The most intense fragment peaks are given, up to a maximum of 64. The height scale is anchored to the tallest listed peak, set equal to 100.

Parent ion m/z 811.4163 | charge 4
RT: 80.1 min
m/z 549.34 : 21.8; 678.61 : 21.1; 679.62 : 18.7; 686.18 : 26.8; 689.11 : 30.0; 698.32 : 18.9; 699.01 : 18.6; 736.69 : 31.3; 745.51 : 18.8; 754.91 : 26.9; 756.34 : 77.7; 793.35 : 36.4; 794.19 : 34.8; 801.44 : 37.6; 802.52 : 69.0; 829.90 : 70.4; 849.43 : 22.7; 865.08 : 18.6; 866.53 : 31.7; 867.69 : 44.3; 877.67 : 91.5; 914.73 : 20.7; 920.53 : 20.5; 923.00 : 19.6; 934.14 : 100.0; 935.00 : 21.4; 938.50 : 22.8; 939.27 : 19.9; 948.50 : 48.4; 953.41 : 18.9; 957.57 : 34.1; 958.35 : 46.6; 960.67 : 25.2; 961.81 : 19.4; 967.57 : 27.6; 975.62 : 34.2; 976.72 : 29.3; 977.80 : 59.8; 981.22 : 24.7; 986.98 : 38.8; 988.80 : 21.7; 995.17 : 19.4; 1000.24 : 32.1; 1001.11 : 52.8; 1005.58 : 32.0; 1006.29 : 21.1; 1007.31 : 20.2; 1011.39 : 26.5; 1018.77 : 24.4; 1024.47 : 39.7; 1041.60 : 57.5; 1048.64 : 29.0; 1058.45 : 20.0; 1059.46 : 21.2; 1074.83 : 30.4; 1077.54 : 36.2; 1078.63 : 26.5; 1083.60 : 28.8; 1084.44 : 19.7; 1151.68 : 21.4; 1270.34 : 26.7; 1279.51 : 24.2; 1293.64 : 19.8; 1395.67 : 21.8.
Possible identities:
1) TALPLFIEYLQSIDPSYTLEFDWQQPK - probable
Modifications: none
Molecular formula: C154H224N32O45
Calculated mass: 3241.6223 Da
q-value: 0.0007
Source protein: ABC-type glycerol-3-phosphate transport system, substrate-binding protein (SAMN02745229_03482, A0A1M6DAI9)
Position in protein: 102-128
Taxon: Butyrivibrio fibrisolvens
Measured neutral mass: 3241.636 Da
Stretches of unproven order: T1-I7, E8-Y9, D14-L19, W23-K27
Annotation:
mz,ion
686.18,y5
736.69,b13-H2O^2
745.51,b13^2
756.34,b7
801.44,y6
877.67,y14^2
934.14,y15^2
948.50,y7
967.57,b17-H2O^2
977.80,y16^2
1041.60,y17^2
1048.64,b9
1059.46,y8-H2O
1074.83,b19-H2O^2
1077.54,y8
1078.63,y8 iso1
1083.60,b19^2
1270.34,b22-H2O^2
1279.51,b22^2

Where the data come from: Sample details: medium: YCFA medium. The protease used was trypsin. Fragmented by CID. Fragment m/z values are accurate only to about 0.5.